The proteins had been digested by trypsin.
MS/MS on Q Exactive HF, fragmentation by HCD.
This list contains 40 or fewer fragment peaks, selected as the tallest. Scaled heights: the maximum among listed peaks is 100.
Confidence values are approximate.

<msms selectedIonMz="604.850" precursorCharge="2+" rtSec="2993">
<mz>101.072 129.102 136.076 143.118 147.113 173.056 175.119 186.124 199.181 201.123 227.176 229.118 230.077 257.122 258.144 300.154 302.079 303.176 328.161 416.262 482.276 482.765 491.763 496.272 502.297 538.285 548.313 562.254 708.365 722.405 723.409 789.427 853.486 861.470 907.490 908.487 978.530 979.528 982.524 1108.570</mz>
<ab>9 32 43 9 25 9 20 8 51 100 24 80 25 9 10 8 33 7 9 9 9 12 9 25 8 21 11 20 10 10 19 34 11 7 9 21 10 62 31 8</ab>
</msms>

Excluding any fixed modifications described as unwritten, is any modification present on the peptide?
None to report.

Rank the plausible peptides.
  IIETHINIQK [90%]

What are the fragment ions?
Q immonium = 101.072, y1-18 = 129.102, y1 = 147.113, a2 = 199.181, b2 = 227.176, y2-17 = 258.144, y8-18(2+) = 482.765, y8(2+) = 491.763, y4 = 502.297, y9(2+) = 548.313, y7 = 853.486, y8 = 982.524
Probably mixed in: VEAGQAIYVEK [z=2] - b2 = 229.118, b3 = 300.154, y4 = 538.285, y6 = 722.405, y8 = 907.490